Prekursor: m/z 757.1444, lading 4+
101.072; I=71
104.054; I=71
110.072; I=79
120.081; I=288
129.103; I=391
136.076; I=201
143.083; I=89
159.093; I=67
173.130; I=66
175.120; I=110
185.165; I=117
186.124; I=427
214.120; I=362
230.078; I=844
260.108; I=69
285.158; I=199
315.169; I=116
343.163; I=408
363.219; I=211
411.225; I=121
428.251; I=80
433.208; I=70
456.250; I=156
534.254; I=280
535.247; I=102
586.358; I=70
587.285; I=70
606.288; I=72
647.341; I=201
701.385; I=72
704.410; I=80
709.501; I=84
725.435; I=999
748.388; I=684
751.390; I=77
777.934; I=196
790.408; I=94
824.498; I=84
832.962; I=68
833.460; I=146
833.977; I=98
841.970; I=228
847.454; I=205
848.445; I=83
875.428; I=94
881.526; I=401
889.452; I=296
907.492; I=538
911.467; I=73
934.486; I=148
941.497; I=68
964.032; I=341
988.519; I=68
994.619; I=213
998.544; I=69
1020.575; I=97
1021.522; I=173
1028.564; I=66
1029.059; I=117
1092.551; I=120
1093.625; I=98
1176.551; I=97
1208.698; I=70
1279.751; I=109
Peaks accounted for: 175.120 = y1 +R; 433.208 = y3 +EE; 534.254 = y4 +T; 647.341 = y5 +I; 748.388 = y6 +T; 847.454 = y7 +V; 934.486 = y8 +S; 1021.522 = y9 +S; 1092.551 = y10 +A; 941.497 = y18++; 214.120 = b2 +NV; 285.158 = b3 +A; 875.428 = b17++; 315.169 = y5-H2O++; 186.124 = a2; 120.081 = Imm-F; 136.076 = Imm-Y; 159.093 = Imm-W
Match: NVAWDGIFAGLAAGKYDAIASSVTITEER
Match probability: 90%
PTMs: none; Elemental formula: C135H209N35O44; Calculated monoisotopic mass: 3024.5193 Da; Precursor mass error: +9.7 ppm; Bond coverage: 13 of 28; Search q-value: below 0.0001; Protein: Amino acid ABC transporter, periplasmic amino acid-binding protein (DVU_1238, Q72CP5); Location: 68-96; Neutral mass: 3024.548 Da; Order taken from the database: N1-V2, W4-L11, A12-D17, A18-I19
Probable co-eluting peptide: KAAVILISDGEANVGMDPVTAAK [z=3] - 586.358 = y6; 701.385 = y7; 709.501 = b7; 889.452 = y9; 988.519 = y10

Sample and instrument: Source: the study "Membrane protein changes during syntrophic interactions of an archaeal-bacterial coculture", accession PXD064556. Species in the dataset: Nitratidesulfovibrio vulgaris str. Hildenborough and Methanococcus maripaludis S2. Recorded for this sample: material: whole cells; medium: CCMA medium, anaerobic, 37 °C; time: stationary phase. Proteolysis was carried out with trypsin. Peptides were fragmented with HCD and the spectra were recorded on Orbitrap Exploris 480.